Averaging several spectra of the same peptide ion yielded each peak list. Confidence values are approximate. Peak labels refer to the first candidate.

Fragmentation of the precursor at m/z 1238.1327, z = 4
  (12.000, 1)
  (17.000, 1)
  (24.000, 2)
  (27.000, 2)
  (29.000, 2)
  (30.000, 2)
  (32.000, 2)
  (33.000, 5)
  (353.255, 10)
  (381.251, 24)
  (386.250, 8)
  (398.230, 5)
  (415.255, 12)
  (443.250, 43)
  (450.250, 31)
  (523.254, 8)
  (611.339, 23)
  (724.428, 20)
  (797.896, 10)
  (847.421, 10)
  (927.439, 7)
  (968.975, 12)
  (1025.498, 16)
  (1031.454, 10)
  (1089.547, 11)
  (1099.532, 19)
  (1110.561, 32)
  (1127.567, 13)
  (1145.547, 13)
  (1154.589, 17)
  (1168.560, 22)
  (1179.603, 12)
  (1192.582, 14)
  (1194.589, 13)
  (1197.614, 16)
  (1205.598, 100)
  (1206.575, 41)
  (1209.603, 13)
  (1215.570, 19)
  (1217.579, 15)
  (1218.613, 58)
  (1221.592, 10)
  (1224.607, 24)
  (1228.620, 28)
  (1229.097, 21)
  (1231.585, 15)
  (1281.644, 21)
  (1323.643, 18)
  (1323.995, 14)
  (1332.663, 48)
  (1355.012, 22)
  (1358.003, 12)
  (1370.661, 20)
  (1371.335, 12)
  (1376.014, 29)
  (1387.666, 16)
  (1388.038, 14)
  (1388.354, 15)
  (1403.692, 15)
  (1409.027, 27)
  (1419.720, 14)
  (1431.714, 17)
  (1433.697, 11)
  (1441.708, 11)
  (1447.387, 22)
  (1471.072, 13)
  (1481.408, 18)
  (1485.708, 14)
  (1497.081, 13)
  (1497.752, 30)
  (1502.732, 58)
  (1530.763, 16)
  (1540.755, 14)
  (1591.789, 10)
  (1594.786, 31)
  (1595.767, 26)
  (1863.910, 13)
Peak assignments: y3 +KM(ox)R at 450.250, y10 at 1218.613, y11 +N at 1332.663, y12 +V at 1431.714, y13 +Y at 1594.786, y13(2+) at 797.896, y14(2+) +V at 847.421, y16(2+) +N(deam)Q at 968.975, y20(2+) at 1168.560, y22(2+) +IL at 1281.644, y24(2+) +YL at 1419.720, y27(2+) +NDD at 1591.789, y35(3+) at 1323.643, y42(3+) at 1540.755, b4 at 443.250, b6 +PA at 611.339, b7 +I at 724.428, y3-CH4SO at 386.250, a4 at 415.255, int(PAIV) at 381.251, y35(3+) 13C at 1323.995, y13 13C at 1595.767
Top hit: SLELPAIVGTGSVTSQVKNDDYLILDAVNN(deam)QVYVNPTNEVIDKM(ox)R (0.50) or SLELPAIVGTGSVTSQVKN(deam)DDYLILDAVNNQVYVNPTNEVIDKM(ox)R (0.30) or SLELPAIVGTGSVTSQVKNDDYLILDAVN(deam)NQVYVNPTNEVIDKM(ox)R (0.10)

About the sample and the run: Species sampled: Escherichia coli. Method used for fragmentation: HCD.